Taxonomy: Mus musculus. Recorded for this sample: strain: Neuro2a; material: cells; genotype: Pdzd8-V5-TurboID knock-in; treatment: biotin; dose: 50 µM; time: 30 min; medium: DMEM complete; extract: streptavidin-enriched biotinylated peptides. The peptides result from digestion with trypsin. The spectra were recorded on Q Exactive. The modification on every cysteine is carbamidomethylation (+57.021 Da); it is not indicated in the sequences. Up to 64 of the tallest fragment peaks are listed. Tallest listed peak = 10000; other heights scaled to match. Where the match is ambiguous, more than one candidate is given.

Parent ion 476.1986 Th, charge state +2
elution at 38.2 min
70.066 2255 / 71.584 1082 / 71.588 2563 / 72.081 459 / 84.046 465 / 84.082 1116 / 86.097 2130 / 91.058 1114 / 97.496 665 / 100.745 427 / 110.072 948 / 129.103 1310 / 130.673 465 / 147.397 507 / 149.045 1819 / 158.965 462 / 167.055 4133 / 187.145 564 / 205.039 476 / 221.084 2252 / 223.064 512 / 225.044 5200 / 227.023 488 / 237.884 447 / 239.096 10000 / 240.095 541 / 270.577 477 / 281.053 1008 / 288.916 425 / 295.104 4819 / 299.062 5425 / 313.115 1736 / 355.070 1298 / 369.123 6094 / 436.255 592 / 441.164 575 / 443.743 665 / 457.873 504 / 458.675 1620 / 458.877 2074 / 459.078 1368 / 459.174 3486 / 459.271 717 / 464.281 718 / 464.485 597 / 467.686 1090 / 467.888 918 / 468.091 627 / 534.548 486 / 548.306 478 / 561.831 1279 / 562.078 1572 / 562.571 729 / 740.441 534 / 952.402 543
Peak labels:
459.174,b4
441.164,b4-H2O
467.686,p-NH3^2
72.081,immonium V
84.046,immonium E-H2O
Candidates, best first: {"DVDECASR": 0.60, "other": 0.40}